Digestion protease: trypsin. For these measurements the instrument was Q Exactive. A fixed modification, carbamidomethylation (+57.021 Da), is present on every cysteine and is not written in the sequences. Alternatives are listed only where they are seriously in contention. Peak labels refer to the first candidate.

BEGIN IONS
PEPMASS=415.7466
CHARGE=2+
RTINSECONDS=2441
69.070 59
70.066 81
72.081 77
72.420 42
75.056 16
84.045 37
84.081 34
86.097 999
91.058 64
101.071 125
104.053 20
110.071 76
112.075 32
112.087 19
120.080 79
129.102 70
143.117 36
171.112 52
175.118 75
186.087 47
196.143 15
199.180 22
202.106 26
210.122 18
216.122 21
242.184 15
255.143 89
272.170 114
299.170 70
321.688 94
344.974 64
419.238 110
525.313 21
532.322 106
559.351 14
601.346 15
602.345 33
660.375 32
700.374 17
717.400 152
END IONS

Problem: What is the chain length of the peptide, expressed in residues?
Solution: Number of residues: 7.

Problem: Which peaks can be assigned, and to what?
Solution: 175.118 -> y1 +R; 272.170 -> y2 +P; 419.238 -> y3 +F; 532.322 -> y4 +L; 660.375 -> y5 +Q; 717.400 -> y6 +G; 171.112 -> b2 +IG; 299.170 -> b3 +Q; 255.143 -> y2-NH3; 700.374 -> y6-NH3; 143.117 -> a2; 186.087 -> int(GQ); 70.066 -> Imm-P; 84.045 -> Imm-Q-NH3; 86.097 -> Imm-L/I; 101.071 -> Imm-Q; 112.087 -> Imm-R-NH3; 120.080 -> Imm-F

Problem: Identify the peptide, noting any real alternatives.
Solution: IGQLFPR (almost certain, 99%)